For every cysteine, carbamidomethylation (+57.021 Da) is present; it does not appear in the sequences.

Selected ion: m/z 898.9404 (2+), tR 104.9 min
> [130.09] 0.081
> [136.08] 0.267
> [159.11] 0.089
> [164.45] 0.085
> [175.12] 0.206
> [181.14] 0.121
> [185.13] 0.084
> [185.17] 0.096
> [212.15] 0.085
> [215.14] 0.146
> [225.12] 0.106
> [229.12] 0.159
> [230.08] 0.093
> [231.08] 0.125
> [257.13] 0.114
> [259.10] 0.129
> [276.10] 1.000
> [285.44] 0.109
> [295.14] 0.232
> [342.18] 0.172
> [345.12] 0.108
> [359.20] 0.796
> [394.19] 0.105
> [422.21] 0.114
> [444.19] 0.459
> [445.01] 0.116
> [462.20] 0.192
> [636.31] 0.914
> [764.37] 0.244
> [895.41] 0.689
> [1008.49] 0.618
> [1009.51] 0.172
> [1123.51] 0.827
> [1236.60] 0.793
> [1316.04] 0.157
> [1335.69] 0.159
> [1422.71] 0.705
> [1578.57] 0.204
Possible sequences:
- SGMVSVLDLMQGGYPSR (99%)
Monoisotopic mass: 1795.8597 Da
Mass error: +3.6 ppm
Cleavages seen: 11 of 16
Protein match: Unconventional myosin-VI (MYO6, Q9UM54)
Position in protein: 692-708
Stretches of unproven order: S1-M3, G12-Y14, P15-S16
Identified fragments: 136.08 Imm-Y; 175.12 y1; 229.12 internal-LD; 276.10 b3; 342.18 y3-NH3; 359.20 y3; 444.19 b5-H2O; 462.20 b5; 636.31 y6; 764.37 y7; 895.41 y8; 1008.49 y9; 1123.51 y10; 1236.60 y11; 1335.69 y12; 1422.71 y13

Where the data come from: The sample analysed here came from Homo sapiens. Sample conditions: material: cultured cells; fraction: HILIC fraction 8. Fragmentation was done with HCD.